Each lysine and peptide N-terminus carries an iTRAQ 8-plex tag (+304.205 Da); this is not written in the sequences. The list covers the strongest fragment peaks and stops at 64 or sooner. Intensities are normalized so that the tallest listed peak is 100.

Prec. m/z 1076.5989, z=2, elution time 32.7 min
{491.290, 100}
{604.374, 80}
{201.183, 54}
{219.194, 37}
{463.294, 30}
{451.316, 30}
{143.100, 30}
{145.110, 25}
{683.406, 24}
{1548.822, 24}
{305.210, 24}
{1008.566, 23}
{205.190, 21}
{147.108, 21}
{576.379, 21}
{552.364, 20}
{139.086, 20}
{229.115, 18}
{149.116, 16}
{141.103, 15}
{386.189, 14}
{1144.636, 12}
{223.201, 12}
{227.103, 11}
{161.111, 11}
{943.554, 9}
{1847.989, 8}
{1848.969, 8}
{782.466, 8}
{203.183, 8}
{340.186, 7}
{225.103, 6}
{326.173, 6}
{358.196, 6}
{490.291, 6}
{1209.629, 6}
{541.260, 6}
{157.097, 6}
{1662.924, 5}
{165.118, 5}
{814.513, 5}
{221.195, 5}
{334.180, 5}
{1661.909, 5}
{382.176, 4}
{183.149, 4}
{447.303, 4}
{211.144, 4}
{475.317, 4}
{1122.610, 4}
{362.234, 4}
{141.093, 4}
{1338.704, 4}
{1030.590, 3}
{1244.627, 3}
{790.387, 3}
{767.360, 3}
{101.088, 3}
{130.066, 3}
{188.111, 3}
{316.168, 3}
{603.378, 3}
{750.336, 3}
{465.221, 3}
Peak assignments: y1 +K at 451.32, y2 +T at 552.36, y3 +M at 683.41, y4 +V at 782.47, y6 +PE at 1008.57, y7 +N at 1122.61, y8 +S at 1209.63, y9 +E at 1338.70, y11 +PL at 1548.82, y12 +L at 1661.91, b1 +W at 491.29, b2 +L at 604.37, b4 +PL at 814.51, b5 +E at 943.55, b6 +S at 1030.59, b7 +N at 1144.64, a1 at 463.29, a2 at 576.38, int LP-CO at 183.15, int LP at 211.14, int PE at 227.10, int EV at 229.12, int PEV at 326.17, int PLE at 340.19, int PLESN at 541.26, intact tag at 305.21, y12 isotope at 1662.92
Interpretation: WLPLESNPEVMTK
Assignment confidence: firm
Formula: C84[13C]14H158N22[15N]2O27S
Error: -1.2 ppm
Bond coverage: 10 of 12
Protein match: Ubiquitin carboxyl-terminal hydrolase (A0A3Q1FN81)
Species: Acanthochromis polyacanthus
Observed mass: 2151.183 Da

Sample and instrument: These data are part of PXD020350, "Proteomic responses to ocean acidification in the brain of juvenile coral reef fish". The sample is from Acanthochromis polyacanthus. Sample conditions: material: whole brain; time: juvenile, 5 weeks old; extract: protein, tryptic peptides, SCX fractionated; mixed channels: control and elevated CO2 (short-term, long-term, inter-generational) for sensitive and tolerant parental phenotypes. Digestion of the proteins employed trypsin. Which instrument? Q Exactive HF.